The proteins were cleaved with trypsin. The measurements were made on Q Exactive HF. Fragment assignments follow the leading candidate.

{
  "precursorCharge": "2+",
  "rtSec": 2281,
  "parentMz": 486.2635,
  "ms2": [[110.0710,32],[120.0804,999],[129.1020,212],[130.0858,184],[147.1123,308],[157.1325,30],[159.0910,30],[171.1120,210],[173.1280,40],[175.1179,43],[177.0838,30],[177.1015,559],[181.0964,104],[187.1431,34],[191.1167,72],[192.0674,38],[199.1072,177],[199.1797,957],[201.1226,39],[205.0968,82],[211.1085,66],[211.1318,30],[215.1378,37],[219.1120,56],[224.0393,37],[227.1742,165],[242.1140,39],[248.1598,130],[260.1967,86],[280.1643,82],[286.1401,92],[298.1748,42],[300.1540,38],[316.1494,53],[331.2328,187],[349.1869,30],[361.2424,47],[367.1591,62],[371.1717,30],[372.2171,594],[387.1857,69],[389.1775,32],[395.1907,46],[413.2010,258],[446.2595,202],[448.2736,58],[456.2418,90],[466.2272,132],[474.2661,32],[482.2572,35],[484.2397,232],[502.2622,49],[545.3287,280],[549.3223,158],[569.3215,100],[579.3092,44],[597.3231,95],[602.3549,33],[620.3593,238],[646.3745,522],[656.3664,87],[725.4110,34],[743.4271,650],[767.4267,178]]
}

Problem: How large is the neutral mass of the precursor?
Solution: By the relation M = (m/z − 1.00728) × 2, M is 970.512 Da.

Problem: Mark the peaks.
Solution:
* 147.1123 = y(1) +K
* 248.1598 = y(2) +T
* 361.2424 = y(3) +I
* 448.2736 = y(4) +S
* 549.3223 = y(5) +T
* 620.3593 = y(6) +A
* 767.4267 = y(7) +F
* 205.0968 = b(2) +GF
* 129.1020 = y(1)-H2O
* 130.0858 = y(1)-NH3
* 602.3549 = y(6)-H2O
* 177.1015 = a(2)
* 120.0804 = F immonium

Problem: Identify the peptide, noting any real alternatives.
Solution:
* GFFATSITK | confident, 99%